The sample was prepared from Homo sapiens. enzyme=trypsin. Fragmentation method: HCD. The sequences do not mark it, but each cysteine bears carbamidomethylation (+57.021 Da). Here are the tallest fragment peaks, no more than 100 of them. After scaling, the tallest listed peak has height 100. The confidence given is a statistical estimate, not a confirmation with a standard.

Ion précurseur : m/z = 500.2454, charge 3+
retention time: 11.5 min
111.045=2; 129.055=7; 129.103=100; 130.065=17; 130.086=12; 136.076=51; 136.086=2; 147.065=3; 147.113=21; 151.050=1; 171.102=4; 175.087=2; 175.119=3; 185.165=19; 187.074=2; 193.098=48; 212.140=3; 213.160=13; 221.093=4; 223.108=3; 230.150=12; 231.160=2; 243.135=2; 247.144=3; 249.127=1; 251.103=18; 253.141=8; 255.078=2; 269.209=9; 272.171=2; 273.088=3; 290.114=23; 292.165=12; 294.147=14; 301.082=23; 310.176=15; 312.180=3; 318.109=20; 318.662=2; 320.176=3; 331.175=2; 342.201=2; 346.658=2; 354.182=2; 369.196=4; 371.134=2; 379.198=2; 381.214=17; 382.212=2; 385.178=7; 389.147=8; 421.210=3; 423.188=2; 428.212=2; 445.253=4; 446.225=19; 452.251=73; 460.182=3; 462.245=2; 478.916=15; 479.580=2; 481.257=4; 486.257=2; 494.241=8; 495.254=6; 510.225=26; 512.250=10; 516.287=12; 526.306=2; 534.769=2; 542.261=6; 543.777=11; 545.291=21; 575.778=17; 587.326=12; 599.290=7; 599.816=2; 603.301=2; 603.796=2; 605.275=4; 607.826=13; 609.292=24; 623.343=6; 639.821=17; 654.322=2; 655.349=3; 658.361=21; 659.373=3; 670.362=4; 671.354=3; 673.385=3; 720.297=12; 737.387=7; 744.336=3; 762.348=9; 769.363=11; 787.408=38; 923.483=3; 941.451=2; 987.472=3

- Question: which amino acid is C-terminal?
  K, lysine.

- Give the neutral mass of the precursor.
  (m/z − 1.00728) × 3 = 1497.714 Da.

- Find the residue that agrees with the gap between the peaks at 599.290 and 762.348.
  The gap is 163.058, which matches tyrosine (Y), residue mass 163.063.

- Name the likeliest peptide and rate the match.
  GYKYSYKVSEM(ox)K
Estimated confidence: 99%
Other candidates: nothing close

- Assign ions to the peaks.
  * 129.103 = y1-18
* 136.076 = imm(Y)
* 193.098 = a2
* 510.225 = y4
* 609.292 = y5
* 147.113 = y1
* 545.291 = y5-64
* 446.225 = y4-64
* 575.778 = y9^2
* 639.821 = y10^2
* 478.916 = precursor-64^3
* 294.147 = y2
* 607.826 = y10-64^2
* 130.086 = y1-17
* 230.150 = y2-64
* 543.777 = y9-64^2
* 512.250 = b4
* 762.348 = b6
* 494.241 = y8^2
* 599.290 = b5
* 737.387 = y6
* 495.254 = b8^2
* 542.261 = internal YKYS
* 369.196 = y6^2
* 221.093 = b2
* 673.385 = y6-64
* 923.483 = y8-64
* 744.336 = b6-18
* 987.472 = y8
* 462.245 = y8-64^2
* 423.188 = y3
* 379.198 = internal KYS
* 331.175 = b3-18
* 603.301 = b10^2
* 486.257 = b8-18^2

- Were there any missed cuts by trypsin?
  2, on the C-terminal side of K3 and K7.

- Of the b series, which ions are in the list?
  b2, b4, b5, b6, b8 and b10.